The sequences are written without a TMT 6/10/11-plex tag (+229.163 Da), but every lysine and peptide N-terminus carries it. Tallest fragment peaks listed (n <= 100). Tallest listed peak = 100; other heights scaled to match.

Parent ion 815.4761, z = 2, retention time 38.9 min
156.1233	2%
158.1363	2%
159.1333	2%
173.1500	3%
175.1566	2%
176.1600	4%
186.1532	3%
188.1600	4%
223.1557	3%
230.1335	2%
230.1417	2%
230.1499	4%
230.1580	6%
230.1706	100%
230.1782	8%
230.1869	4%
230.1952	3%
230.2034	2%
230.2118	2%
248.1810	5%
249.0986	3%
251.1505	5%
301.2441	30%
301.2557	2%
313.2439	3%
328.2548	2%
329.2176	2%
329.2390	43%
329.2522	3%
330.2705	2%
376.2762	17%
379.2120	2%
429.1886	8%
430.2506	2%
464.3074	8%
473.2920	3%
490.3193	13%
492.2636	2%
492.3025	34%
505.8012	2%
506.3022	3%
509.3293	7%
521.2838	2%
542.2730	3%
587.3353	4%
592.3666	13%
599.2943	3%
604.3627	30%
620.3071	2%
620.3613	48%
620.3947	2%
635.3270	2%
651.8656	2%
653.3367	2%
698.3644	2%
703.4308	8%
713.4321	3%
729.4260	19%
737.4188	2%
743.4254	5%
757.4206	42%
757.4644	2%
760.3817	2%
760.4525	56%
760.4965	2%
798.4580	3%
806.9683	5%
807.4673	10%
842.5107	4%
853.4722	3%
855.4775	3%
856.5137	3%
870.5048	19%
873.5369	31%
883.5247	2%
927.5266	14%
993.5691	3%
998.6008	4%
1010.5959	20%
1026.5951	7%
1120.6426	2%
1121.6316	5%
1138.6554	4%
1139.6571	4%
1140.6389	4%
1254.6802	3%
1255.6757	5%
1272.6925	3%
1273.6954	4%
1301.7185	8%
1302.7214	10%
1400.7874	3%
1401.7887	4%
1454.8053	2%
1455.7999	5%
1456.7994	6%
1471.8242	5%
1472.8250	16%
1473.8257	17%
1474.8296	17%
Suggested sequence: VYQHLGVNNK
ID confidence: confident, 99%
Mods: only the fixed ones; Chemical formula: C68[13C]8H122N18[15N]2O19; Monoisotopic mass: 1628.9404 Da; Error: -1.7 ppm; Backbone bonds with an ion: 9 of 9; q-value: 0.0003; Residues whose order the peaks leave open: none
Annotated peaks: 223.16 = internal-HL-CO | 230.17 = intact tag | 251.15 = internal-HL | 301.24 = a1 | 329.24 = b1 | 376.28 = y1 | 379.21 = internal-QHL | 429.19 = internal-YQH | 464.31 = a2 | 473.29 = y2-NH3 | 490.32 = y2 | 492.30 = b2 | 505.80 = y7++ | 506.30 = y7++ 13C | 542.27 = internal-YQHL | 587.34 = y3-NH3 | 592.37 = a3 | 604.36 = y3 | 620.36 = b3 | 703.43 = y4 | 729.43 = a4 | 743.43 = y5-NH3 | 757.42 = b4 | 760.45 = y5 | 806.97 = p-NH3++ | 807.47 = p-NH3++ 13C | 842.51 = a5 | 853.47 = b5-NH3 | 856.51 = y6-NH3 | 870.50 = b5 | 873.54 = y6 | 927.53 = b6 | 993.57 = y7-NH3 | 998.60 = a7 | 1010.60 = y7 | 1026.60 = b7 | 1121.63 = y8-NH3 | 1138.66 = y8 | 1139.66 = y8 13C | 1140.64 = b8 | 1254.68 = b9 | 1301.72 = y9 | 1302.72 = y9 13C

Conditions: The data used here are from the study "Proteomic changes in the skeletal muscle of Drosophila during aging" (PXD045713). Species of origin: Drosophila melanogaster. Sample conditions: run type: fraction series; strain: w1118; material: thorax (skeletal muscle), male; mixed conditions: age 1 week and 8 weeks; fraction: 3. The protein sample was treated with trypsin for digestion. Spectra were recorded on Orbitrap Fusion using HCD fragmentation.